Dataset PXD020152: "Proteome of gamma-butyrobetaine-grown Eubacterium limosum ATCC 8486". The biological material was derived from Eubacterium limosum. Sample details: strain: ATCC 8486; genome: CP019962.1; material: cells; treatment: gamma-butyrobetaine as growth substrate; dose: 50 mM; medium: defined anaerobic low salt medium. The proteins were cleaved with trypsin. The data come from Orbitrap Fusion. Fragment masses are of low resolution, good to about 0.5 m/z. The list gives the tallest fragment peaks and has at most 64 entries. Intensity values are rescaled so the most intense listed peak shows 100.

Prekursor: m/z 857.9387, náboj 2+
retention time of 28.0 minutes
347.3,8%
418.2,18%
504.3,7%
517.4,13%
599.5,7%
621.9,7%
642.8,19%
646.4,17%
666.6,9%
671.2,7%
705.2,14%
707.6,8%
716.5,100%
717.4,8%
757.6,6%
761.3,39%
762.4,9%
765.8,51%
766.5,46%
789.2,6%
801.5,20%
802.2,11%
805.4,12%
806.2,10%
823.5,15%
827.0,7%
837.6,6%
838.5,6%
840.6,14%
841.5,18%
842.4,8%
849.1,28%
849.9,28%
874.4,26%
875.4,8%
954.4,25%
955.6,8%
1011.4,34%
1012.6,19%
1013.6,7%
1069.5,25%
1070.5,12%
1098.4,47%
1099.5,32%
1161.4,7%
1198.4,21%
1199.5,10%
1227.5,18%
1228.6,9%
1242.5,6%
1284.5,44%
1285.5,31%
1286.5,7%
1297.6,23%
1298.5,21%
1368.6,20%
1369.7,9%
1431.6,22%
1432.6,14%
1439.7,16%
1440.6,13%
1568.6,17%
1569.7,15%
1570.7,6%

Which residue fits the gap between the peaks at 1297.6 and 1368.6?
Observed difference: 71.0. Matching residue: alanine (A). Residue mass: 71.0.

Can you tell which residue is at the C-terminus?
Lysine, K.

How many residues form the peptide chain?
The peptide has 16 residues.

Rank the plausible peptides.
IAVFGESHIDEVAAEK, probability 99%

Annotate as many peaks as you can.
{"347.3": "y3", "418.2": "y4", "517.4": "y5", "646.4": "y6", "761.3": "y7", "874.4": "y8", "1011.4": "y9", "1098.4": "y10", "1227.5": "y11", "1284.5": "y12", "642.8": "y12++", "1431.6": "y13", "716.5": "y13++", "765.8": "y14++", "801.5": "y15++", "841.5": "b8", "954.4": "b9", "1069.5": "b10", "1198.4": "b11", "1297.6": "b12", "1368.6": "b13", "1439.7": "b14", "1568.6": "b15", "849.1": "parent-H2O++", "762.4": "y7 isotope", "842.4": "b8 isotope", "875.4": "y8 isotope", "955.6": "b9 isotope", "1012.6": "y9 isotope", "1070.5": "b10 isotope", "1099.5": "y10 isotope", "1199.5": "b11 isotope", "1228.6": "y11 isotope", "1285.5": "y12 isotope", "1298.5": "b12 isotope", "1369.7": "b13 isotope", "1432.6": "y13 isotope", "1440.6": "b14 isotope", "1569.7": "b15 isotope"}

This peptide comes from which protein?
Iron-sulfur cluster carrier protein (ylxH, A0A6N3GRJ3), residues 249 to 264 (shared; other genes: 1).

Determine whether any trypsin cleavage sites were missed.
Missed sites: 0.